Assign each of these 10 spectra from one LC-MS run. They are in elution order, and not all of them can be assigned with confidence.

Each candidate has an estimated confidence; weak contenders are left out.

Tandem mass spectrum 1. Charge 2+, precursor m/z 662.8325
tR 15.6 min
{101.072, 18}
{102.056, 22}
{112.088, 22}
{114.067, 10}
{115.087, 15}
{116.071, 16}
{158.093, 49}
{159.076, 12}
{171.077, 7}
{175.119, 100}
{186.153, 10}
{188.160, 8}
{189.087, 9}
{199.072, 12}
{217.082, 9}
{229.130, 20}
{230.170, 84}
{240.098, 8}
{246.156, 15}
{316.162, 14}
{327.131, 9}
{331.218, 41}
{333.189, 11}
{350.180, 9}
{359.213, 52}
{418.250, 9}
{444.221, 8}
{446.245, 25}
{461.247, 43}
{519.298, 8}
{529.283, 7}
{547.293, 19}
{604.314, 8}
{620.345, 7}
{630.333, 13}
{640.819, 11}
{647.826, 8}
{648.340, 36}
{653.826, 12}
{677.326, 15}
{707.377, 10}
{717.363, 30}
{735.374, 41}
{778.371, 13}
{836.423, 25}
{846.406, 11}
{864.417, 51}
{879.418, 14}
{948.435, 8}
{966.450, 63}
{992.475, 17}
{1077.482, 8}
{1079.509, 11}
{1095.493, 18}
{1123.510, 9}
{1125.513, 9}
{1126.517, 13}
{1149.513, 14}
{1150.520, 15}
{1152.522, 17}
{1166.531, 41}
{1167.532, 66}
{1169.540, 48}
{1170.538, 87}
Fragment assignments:
* 175.119 = y1 +R
* 246.156 = y2 +A
* 333.189 = y3 +S
* 461.247 = y4 +Q
* 677.326 = y6 +SE
* 778.371 = y7 +T
* 879.418 = y8 +T
* 966.450 = y9 +S
* 359.213 = b1 +[TMT6plex]-E
* 446.245 = b2 +S
* 547.293 = b3 +T
* 648.340 = b4 +T
* 735.374 = b5 +S
* 864.417 = b6 +E
* 992.475 = b7 +Q
* 1079.509 = b8 +S
* 158.093 = y1-NH3
* 229.130 = y2-NH3
* 316.162 = y3-NH3
* 444.221 = y4-NH3
* 948.435 = y9-H2O
* 529.283 = b3-H2O
* 630.333 = b4-H2O
* 717.363 = b5-H2O
* 846.406 = b6-H2O
* 331.218 = a1
* 418.250 = a2
* 519.298 = a3
* 620.345 = a4
* 707.377 = a5
* 836.423 = a6
* 653.826 = precursor-H2O++
* 159.076 = int(SA)
* 171.077 = int(ST-H2O)
* 189.087 = int(ST)
* 199.072 = int(SE-H2O)
* 217.082 = int(SE)
* 101.072 = imm. Q
* 102.056 = imm. E
* 112.088 = imm. R-NH3
* 230.170 = cleaved tag
Putative IDs:
#1 [TMT6plex]-ESTTSEQSAR [99%]
Mods: a TMT 6/10/11-plex tag on the N-terminus
Protein match: ATP synthase F(1) complex subunit gamma, mitochondrial (Atp5f1c, Q91VR2)
Observed mass: 1323.650 Da

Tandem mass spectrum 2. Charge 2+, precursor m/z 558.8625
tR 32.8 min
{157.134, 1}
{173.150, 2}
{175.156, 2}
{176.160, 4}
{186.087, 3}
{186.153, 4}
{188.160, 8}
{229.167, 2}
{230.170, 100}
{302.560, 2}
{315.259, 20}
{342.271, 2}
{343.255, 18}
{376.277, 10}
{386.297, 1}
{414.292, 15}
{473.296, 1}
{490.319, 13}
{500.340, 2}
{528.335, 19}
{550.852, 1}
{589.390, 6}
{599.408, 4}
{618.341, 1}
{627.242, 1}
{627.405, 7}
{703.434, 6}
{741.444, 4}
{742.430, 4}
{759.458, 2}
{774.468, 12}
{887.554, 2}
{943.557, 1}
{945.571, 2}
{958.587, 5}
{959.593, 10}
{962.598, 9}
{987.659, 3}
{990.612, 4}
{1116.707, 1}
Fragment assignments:
* 376.277 = y1 +K[TMT6plex]
* 490.319 = y3 +GG
* 774.468 = y7
* 343.255 = b1 +[TMT6plex]-L
* 627.405 = b5
* 741.444 = b7 +GG
* 473.296 = y3-NH3
* 315.259 = a1
* 599.408 = a5
* 230.170 = cleaved tag
Putative IDs:
#1 [TMT6plex]-LGGGLGGK[TMT6plex] [80%]
Observed mass: 1115.710 Da

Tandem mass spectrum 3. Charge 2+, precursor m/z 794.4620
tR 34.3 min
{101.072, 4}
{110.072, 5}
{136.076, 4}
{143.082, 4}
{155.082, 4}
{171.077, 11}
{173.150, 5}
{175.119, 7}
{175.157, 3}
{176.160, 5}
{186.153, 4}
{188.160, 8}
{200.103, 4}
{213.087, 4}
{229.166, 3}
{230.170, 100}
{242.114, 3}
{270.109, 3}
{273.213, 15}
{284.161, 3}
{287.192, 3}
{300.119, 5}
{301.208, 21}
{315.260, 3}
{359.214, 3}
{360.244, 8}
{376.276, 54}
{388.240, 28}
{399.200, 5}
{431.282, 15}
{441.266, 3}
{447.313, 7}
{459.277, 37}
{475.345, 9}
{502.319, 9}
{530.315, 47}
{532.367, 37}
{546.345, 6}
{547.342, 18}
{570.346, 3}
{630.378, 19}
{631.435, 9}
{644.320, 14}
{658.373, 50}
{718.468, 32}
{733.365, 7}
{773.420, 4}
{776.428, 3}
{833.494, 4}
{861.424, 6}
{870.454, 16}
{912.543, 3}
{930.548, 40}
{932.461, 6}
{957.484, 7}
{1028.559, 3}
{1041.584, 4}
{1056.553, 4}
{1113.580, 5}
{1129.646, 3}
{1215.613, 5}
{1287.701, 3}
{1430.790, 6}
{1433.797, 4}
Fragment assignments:
* 376.276 = y1 +K[TMT6plex]
* 475.345 = y2 +V
* 532.367 = y3 +G
* 631.435 = y4 +V
* 718.468 = y5 +S
* 833.494 = y6 +D
* 930.548 = y7 +P
* 1129.646 = y9 +AQ
* 1287.701 = y11 +SA
* 301.208 = b1 +[TMT6plex]-A
* 388.240 = b2 +S
* 459.277 = b3 +A
* 530.315 = b4 +A
* 658.373 = b5 +Q
* 870.454 = b7 +PD
* 957.484 = b8 +S
* 1056.553 = b9 +V
* 1113.580 = b10 +G
* 912.543 = y7-H2O
* 1041.584 = y8-NH3
* 441.266 = b3-H2O
* 273.213 = a1
* 360.244 = a2
* 431.282 = a3
* 502.319 = a4
* 630.378 = a5
* 1028.559 = a9
* 143.082 = int(AA)
* 200.103 = int(AQ)
* 213.087 = int(PD)
* 300.119 = int(PDS)
* 101.072 = imm. Q
* 230.170 = cleaved tag
Putative IDs:
#1 [TMT6plex]-ASAAQPDSVGVK[TMT6plex] [99%]
Mods: a TMT 6/10/11-plex tag on the N-terminus and a TMT 6/10/11-plex tag on K12
Protein match: E3 ubiquitin/ISG15 ligase TRIM25 (Trim25, Q61510)
Observed mass: 1586.909 Da

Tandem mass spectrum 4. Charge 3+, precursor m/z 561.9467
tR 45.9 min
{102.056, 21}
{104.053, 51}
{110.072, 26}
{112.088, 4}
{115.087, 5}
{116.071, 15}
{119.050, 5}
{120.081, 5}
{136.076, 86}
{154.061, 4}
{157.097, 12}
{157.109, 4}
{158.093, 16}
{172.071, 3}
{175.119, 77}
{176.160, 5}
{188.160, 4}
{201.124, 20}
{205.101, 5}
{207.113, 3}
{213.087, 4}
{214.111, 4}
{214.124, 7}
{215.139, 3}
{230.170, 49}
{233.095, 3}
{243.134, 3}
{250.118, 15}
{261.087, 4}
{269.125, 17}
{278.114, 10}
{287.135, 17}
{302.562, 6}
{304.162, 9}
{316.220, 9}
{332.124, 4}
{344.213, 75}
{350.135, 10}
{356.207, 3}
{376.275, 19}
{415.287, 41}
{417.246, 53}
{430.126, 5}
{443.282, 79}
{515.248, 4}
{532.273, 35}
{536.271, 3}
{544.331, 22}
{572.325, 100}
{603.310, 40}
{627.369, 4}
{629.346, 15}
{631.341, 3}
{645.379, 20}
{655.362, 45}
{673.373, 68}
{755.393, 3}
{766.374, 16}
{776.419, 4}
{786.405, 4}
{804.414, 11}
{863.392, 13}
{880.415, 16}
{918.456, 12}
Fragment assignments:
* 175.119 = y1 +R
* 304.162 = y2 +E
* 417.246 = y3 +I
* 532.273 = y4 +D
* 603.310 = y5 +A
* 766.374 = y6 +Y
* 880.415 = y7 +N
* 344.213 = b1 +[TMT6plex]-N
* 443.282 = b2 +V
* 572.325 = b3 +E
* 673.373 = b4 +T
* 804.414 = b5 +M
* 918.456 = b6 +N
* 157.109 = y1-H2O
* 158.093 = y1-NH3
* 287.135 = y2-NH3
* 515.248 = y4-NH3
* 863.392 = y7-NH3
* 655.362 = b4-H2O
* 786.405 = b5-H2O
* 316.220 = a1
* 415.287 = a2
* 544.331 = a3
* 645.379 = a4
* 776.419 = a5
* 205.101 = int(TM-CO)
* 215.139 = int(IE-CO)
* 233.095 = int(TM)
* 243.134 = int(IE)
* 250.118 = int(NY-CO)
* 278.114 = int(NY)
* 350.135 = int(YAD)
* 102.056 = imm. E
* 104.053 = imm. M
* 112.088 = imm. R-NH3
* 136.076 = imm. Y
* 230.170 = cleaved tag
Putative IDs:
#1 [TMT6plex]-NVETMNYADIER [99%]
Mods: a TMT 6/10/11-plex tag on the N-terminus
Protein match: Dihydrolipoyllysine-residue succinyltransferase component of 2-oxoglutarate dehydrogenase complex, mitochondrial (Dlst, Q9D2G2)
Observed mass: 1682.818 Da

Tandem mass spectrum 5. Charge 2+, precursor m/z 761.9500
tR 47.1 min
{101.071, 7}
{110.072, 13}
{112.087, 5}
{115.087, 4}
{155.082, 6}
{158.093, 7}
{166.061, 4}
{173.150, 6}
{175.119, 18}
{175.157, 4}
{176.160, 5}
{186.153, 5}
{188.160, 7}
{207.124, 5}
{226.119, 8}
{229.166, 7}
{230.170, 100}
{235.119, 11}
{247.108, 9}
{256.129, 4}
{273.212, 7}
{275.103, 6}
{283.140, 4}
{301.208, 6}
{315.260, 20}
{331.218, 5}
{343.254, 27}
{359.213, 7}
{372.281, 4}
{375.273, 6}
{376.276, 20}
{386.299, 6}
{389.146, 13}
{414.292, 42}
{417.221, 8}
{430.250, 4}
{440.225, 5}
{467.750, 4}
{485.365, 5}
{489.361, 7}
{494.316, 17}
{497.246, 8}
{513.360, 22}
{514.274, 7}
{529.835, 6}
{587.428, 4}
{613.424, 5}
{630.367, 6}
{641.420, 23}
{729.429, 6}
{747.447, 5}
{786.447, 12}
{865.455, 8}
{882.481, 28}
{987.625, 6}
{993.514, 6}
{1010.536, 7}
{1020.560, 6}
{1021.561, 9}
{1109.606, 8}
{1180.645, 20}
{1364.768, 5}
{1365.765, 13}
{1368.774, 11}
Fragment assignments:
* 175.119 = y1 +R
* 514.274 = y5
* 882.481 = y9
* 1010.536 = y10 +Q
* 1109.606 = y11 +V
* 1180.645 = y12 +A
* 343.254 = b1 +[TMT6plex]-I
* 414.292 = b2 +A
* 513.360 = b3 +V
* 641.420 = b4 +Q
* 158.093 = y1-NH3
* 440.225 = y4-NH3
* 497.246 = y5-NH3
* 865.455 = y9-NH3
* 993.514 = y10-NH3
* 315.260 = a1
* 386.299 = a2
* 485.365 = a3
* 613.424 = a4
* 256.129 = int(PGT)
* 283.140 = int(QPG)
* 101.071 = imm. Q
* 112.087 = imm. R-NH3
* 230.170 = cleaved tag
Putative IDs:
#1 [TMT6plex]-IAVQPGTLGPQGR [99%]
Mods: a TMT 6/10/11-plex tag on the N-terminus
Protein match: Collagen alpha-2(IV) chain (Col4a2, P08122)
Observed mass: 1521.885 Da

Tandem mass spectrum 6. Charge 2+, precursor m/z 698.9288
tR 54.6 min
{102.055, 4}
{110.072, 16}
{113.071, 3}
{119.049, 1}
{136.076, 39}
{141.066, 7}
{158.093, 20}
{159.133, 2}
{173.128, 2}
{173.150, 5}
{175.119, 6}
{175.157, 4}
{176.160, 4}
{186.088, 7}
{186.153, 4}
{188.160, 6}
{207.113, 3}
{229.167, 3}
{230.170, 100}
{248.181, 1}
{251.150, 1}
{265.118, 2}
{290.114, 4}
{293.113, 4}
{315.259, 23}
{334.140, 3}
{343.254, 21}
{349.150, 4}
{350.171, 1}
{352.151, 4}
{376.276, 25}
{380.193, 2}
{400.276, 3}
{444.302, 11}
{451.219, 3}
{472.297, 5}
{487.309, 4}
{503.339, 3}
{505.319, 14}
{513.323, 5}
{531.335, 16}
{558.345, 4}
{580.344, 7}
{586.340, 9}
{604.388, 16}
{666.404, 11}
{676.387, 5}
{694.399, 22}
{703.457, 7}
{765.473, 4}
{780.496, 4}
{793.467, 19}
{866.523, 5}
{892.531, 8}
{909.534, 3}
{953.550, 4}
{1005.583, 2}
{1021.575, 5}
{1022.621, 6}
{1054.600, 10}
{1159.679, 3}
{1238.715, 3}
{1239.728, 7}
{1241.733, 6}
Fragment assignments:
* 376.276 = y1 +K[TMT6plex]
* 505.319 = y2 +E
* 604.388 = y3 +V
* 703.457 = y4 +V
* 866.523 = y5 +Y
* 953.550 = y6 +S
* 1054.600 = y7 +T
* 343.254 = b1 +[TMT6plex]-I
* 444.302 = b2 +T
* 531.335 = b3 +S
* 694.399 = b4 +Y
* 793.467 = b5 +V
* 892.531 = b6 +V
* 1021.575 = b7 +E
* 487.309 = y2-H2O
* 513.323 = b3-H2O
* 676.387 = b4-H2O
* 315.259 = a1
* 503.339 = a3
* 666.404 = a4
* 765.473 = a5
* 334.140 = int(TSY-H2O)
* 350.171 = int(SYV)
* 352.151 = int(TSY)
* 451.219 = int(TSYV)
* 102.055 = imm. E
* 136.076 = imm. Y
* 230.170 = cleaved tag
Putative IDs:
#1 [TMT6plex]-ITSYVVEK[TMT6plex] [99%]
Mods: a TMT 6/10/11-plex tag on the N-terminus and a TMT 6/10/11-plex tag on K8
Protein match: Titin (Ttn, A2ASS6)
Observed mass: 1395.843 Da

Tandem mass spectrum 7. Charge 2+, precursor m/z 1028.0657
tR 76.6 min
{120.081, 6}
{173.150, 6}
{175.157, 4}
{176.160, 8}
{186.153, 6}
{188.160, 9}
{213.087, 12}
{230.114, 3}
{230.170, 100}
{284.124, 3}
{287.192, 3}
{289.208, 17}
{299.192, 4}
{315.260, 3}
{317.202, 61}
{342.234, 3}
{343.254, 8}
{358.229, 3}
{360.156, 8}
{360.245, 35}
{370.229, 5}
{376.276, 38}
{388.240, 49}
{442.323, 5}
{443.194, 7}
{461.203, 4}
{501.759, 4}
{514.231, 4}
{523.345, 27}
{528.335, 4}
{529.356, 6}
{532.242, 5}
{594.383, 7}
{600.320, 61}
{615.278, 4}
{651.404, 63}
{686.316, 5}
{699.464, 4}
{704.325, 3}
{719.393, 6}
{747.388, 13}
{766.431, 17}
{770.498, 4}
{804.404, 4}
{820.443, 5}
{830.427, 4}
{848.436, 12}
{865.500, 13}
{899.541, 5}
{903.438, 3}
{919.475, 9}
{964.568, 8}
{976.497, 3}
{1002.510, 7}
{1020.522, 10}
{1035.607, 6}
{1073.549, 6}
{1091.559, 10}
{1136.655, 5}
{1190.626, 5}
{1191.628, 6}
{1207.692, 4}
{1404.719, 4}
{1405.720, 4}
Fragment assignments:
* 376.276 = y1 +K[TMT6plex]
* 523.345 = y2 +F
* 594.383 = y3 +A
* 651.404 = y4 +G
* 766.431 = y5 +D
* 865.500 = y6 +V
* 964.568 = y7 +V
* 1035.607 = y8 +A
* 1136.655 = y9 +T
* 1207.692 = y10 +A
* 317.202 = b1 +[TMT6plex]-S
* 388.240 = b2 +A
* 600.320 = b4 +PD
* 747.388 = b5 +F
* 848.436 = b6 +T
* 919.475 = b7 +A
* 1020.522 = b8 +T
* 1091.559 = b9 +A
* 1190.626 = b10 +V
* 1404.719 = b12 +VD
* 370.229 = b2-H2O
* 830.427 = b6-H2O
* 1002.510 = b8-H2O
* 1073.549 = b9-H2O
* 289.208 = a1
* 360.245 = a2
* 719.393 = a5
* 820.443 = a6
* 213.087 = int(PD)
* 284.124 = int(APD)
* 360.156 = int(PDF)
* 461.203 = int(PDFT)
* 532.242 = int(PDFTA)
* 120.081 = imm. F
* 230.170 = cleaved tag
* 1191.628 = b10 13C
* 1405.720 = b12 13C
Putative IDs:
#1 [TMT6plex]-SAPDFTATAVVDGAFK[TMT6plex] [99%]
Mods: a TMT 6/10/11-plex tag on the N-terminus and a TMT 6/10/11-plex tag on K16
Protein match: Peroxiredoxin-2 (Prdx2, Q61171)
Observed mass: 2054.117 Da

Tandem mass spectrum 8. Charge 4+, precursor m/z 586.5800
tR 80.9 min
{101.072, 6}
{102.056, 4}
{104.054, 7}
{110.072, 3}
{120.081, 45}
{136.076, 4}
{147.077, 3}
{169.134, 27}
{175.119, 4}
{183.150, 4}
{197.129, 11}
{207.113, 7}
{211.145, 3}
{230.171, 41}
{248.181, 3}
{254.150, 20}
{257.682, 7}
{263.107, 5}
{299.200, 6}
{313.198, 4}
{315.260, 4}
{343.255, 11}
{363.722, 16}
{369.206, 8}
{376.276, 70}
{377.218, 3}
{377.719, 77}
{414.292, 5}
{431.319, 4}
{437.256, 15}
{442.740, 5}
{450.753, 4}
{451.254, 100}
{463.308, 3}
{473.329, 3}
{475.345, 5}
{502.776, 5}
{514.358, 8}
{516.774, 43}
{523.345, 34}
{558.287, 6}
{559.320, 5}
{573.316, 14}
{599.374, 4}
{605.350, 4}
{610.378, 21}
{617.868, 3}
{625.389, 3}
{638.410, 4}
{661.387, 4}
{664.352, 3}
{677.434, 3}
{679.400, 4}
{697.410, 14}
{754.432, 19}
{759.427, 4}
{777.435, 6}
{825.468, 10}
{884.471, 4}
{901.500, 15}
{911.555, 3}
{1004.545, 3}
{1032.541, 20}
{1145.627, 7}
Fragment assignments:
* 376.276 = y1 +K[TMT6plex]
* 523.345 = y2 +F
* 610.378 = y3 +S
* 697.410 = y4 +S
* 825.468 = y6 +GA
* 343.255 = b1 +[TMT6plex]-L
* 414.292 = b2 +A
* 679.400 = y4-H2O
* 754.432 = y12-H2O++
* 625.389 = b4-CH4SO
* 901.500 = b6-CH4SO
* 1032.541 = b7-CH4SO
* 1145.627 = b8-CH4SO
* 315.260 = a1
* 254.150 = int(PVG)
* 101.072 = imm. Q
* 102.056 = imm. E
* 104.054 = imm. M
* 120.081 = imm. F
* 230.171 = cleaved tag
Putative IDs:
#1 [TMT6plex]-LAM[Oxidation]QEFMILPVGASSFK[TMT6plex] [60%]
#2 [TMT6plex]-LAMQEFM[Oxidation]ILPVGASSFK[TMT6plex] [30%]
The doubt is over which residue is modified.
Protein match: Beta-enolase (Eno3, P21550)
Observed mass: 2342.291 Da

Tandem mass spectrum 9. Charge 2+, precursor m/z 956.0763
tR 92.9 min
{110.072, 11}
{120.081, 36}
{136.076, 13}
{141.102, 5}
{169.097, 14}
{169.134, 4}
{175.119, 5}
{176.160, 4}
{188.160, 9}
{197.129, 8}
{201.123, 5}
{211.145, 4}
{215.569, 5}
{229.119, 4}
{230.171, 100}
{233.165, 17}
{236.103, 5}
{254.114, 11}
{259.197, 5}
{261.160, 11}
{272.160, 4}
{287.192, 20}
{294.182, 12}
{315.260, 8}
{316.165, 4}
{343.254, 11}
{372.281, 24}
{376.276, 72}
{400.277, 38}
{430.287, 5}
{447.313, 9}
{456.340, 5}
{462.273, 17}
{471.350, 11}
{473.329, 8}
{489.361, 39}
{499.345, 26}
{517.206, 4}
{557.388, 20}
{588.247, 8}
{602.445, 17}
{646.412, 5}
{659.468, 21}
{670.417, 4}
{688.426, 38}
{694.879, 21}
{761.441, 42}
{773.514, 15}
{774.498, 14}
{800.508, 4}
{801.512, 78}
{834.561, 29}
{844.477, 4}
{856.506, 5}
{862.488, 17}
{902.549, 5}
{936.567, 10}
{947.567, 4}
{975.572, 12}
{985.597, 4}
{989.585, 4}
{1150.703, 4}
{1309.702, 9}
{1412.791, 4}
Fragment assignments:
* 376.276 = y1 +K[TMT6plex]
* 489.361 = y2 +L
* 602.445 = y3 +L
* 773.514 = y5 +GN
* 936.567 = y6 +Y
* 1150.703 = y8 +TL
* 1412.791 = y10 +FD
* 287.192 = b1 +[TMT6plex]-G
* 400.277 = b2 +L
* 499.345 = b3 +V
* 646.412 = b4 +F
* 761.441 = b5 +D
* 862.488 = b6 +T
* 975.572 = b7 +L
* 1309.702 = b10 +YGN
* 844.477 = b6-H2O
* 259.197 = a1
* 372.281 = a2
* 471.350 = a3
* 947.567 = precursor-NH3++
* 120.081 = imm. F
* 136.076 = imm. Y
* 230.171 = cleaved tag
Putative IDs:
#1 [TMT6plex]-GLVFDTLYGNLLK[TMT6plex] [98%]
Mods: a TMT 6/10/11-plex tag on the N-terminus and a TMT 6/10/11-plex tag on K13
Protein match: Cytosolic purine 5'-nucleotidase (Nt5c2, Q3V1L4)
Observed mass: 1910.138 Da

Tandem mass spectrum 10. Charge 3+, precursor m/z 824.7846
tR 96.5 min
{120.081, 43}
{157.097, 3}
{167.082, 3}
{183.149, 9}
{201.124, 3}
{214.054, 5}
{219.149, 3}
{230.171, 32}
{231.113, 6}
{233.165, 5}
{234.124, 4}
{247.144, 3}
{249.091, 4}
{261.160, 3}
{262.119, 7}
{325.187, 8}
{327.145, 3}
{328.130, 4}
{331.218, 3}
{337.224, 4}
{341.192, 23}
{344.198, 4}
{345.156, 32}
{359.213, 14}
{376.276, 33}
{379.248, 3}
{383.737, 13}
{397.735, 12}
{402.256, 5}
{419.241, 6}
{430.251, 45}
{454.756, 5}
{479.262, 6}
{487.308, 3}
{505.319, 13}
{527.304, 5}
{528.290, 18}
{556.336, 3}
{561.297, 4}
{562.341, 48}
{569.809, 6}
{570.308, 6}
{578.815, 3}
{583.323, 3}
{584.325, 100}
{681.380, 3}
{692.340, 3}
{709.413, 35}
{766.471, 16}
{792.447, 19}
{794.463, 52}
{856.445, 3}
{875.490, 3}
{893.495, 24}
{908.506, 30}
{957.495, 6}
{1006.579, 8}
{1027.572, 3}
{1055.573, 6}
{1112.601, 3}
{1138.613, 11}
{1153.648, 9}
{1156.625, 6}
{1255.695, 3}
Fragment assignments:
* 376.276 = y1 +K[TMT6plex]
* 505.319 = y2 +E
* 562.341 = y3 +G
* 709.413 = y4 +F
* 856.445 = y5 +M[Oxidation]
* 957.495 = y6 +T
* 359.213 = b1 +[TMT6plex]-E
* 430.251 = b2 +A
* 527.304 = b3 +P
* 584.325 = b4 +G
* 681.380 = b5 +P
* 794.463 = b6 +I
* 908.506 = b7 +N
* 1055.573 = b8 +F
* 1156.625 = b9 +T
* 1255.695 = b10 +V
* 487.308 = y2-H2O
* 792.447 = y5-CH4SO
* 893.495 = y6-CH4SO
* 1006.579 = y7-CH4SO
* 1153.648 = y8-CH4SO
* 1138.613 = b9-H2O
* 331.218 = a1
* 402.256 = a2
* 766.471 = a6
* 201.124 = int(TV)
* 219.149 = int(VF-CO)
* 233.165 = int(FL-CO)
* 234.124 = int(NF-CO)
* 247.144 = int(VF)
* 249.091 = int(TM[Oxidation])
* 261.160 = int(FL)
* 262.119 = int(NF)
* 325.187 = int(PIN)
* 479.262 = int(PGPIN)
* 120.081 = imm. F
* 230.171 = cleaved tag
Putative IDs:
#1 [TMT6plex]-EAPGPINFTVFLTM[Oxidation]FGEK[TMT6plex] [99%]
Mods: a TMT 6/10/11-plex tag on the N-terminus, oxidation on M14 and a TMT 6/10/11-plex tag on K18
Observed mass: 2471.332 Da

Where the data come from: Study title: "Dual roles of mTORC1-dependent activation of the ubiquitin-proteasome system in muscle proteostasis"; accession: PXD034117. The sample was sourced from Mus musculus. The sample: material: skeletal muscle. Protease for the digest: trypsin. Recorded on Q Exactive HF.